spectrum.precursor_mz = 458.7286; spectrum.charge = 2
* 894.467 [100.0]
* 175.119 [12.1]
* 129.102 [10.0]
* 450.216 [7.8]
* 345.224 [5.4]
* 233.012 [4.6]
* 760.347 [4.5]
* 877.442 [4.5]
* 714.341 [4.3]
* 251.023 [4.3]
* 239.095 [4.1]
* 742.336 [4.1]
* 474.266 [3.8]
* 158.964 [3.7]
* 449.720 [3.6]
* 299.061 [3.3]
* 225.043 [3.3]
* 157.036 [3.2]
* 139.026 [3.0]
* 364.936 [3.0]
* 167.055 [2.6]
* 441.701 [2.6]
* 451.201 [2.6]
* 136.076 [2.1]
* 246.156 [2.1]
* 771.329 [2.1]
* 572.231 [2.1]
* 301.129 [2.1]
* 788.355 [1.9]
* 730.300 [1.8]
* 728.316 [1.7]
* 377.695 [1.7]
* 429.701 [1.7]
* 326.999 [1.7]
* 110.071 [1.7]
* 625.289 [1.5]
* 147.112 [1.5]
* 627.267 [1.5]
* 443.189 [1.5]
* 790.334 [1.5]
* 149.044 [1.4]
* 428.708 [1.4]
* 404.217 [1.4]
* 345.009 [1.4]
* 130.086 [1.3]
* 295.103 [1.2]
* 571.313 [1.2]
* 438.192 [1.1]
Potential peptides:
1. KYEEVAR with a sodium ion in place of a proton (+21.982 Da) (unlocalised) (0.90)
Annotation:
175.119 y1 +R
246.156 y2 +A
345.224 y3 +V
474.266 y4 +E
625.289 y5 +E(+21.98)
788.355 y6 +Y
443.189 b3 +KYE(+21.98)
572.231 b4 +E
742.336 b6 +VA
771.329 y6-NH3
714.341 a6
449.720 p-H2O++
450.216 p-NH3++
136.076 imm Y

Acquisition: Sample source (organism): Homo sapiens. The sample: material: laser-microdissected glomeruli from FFPE kidney allograft biopsy. Proteins were proteolysed with trypsin. MS instrument: Orbitrap Fusion Lumos.